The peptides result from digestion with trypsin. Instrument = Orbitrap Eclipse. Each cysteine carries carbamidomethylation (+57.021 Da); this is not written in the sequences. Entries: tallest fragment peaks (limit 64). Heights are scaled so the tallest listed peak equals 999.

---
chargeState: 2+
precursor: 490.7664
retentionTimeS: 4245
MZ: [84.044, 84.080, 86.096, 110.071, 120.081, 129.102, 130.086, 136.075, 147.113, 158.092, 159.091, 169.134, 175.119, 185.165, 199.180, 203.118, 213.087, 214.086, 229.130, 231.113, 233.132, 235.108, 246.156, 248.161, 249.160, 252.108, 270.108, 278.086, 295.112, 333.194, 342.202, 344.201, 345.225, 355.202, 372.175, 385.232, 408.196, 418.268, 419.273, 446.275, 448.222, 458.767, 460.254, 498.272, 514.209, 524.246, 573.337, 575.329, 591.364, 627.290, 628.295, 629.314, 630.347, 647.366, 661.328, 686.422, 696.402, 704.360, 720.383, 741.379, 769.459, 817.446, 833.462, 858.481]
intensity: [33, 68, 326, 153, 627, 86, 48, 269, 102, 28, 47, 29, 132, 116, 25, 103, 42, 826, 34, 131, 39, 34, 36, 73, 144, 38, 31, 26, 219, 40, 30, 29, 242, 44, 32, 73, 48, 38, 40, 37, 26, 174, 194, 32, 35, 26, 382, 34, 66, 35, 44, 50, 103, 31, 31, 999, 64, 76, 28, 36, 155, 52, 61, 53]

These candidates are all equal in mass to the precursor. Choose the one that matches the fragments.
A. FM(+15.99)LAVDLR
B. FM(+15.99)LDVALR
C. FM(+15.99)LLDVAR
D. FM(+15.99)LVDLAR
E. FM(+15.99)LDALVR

C.

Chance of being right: 0.99
Peaks accounted for:
* 86.096 = imm L/I
* 120.081 = imm F
* 158.092 = y1-17
* 175.119 = y1
* 229.130 = y2-17
* 231.113 = b2-64
* 246.156 = y2
* 295.112 = b2
* 342.202 = int. LLD
* 344.201 = b3-64
* 345.225 = y3
* 408.196 = b3
* 458.767 = precursor-64^2
* 460.254 = y4
* 573.337 = y5
* 686.422 = y6
* 769.459 = y7-64
* 833.462 = y7